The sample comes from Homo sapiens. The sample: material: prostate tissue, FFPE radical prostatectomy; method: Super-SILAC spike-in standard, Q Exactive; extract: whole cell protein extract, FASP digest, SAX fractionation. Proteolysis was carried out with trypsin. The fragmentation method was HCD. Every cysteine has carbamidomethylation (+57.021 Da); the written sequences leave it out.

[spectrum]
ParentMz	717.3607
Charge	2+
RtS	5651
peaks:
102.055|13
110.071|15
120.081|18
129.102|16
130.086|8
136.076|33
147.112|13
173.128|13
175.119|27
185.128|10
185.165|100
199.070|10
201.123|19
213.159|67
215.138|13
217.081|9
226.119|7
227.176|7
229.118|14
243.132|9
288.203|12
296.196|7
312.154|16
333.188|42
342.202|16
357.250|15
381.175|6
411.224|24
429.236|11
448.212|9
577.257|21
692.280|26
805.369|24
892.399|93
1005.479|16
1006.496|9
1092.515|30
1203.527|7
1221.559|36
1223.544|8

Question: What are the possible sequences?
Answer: LVESISLDEN[Deamidated]GTR
Posterior probability: 99%

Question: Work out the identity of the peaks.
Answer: [(185.165, "a2"), (892.399, "y8"), (213.159, "b2"), (333.188, "y3"), (1221.559, "y11"), (1092.515, "y10"), (175.119, "y1"), (692.280, "y6"), (411.224, "b4-H2O"), (805.369, "y7"), (577.257, "y5"), (201.123, "int. SI"), (1005.479, "y9"), (342.202, "b3"), (229.118, "int. VE"), (102.055, "immonium E"), (173.128, "int. SI-CO"), (429.236, "b4"), (199.070, "int. ES-H2O"), (448.212, "y4"), (217.081, "int. ES")]

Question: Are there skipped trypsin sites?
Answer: There are none.

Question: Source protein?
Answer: E3 ubiquitin-protein ligase RNF213 (RNF213, Q63HN8), residues 2601 to 2613.

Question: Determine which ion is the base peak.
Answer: The peak at m/z 185.165 is assigned to a2, which represents the first 2 residues (LV), charge 1+, minus CO.

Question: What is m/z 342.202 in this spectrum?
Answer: The peak at m/z 342.202 belongs to b3, i.e. the first 3 residues (LVE), charge 1+.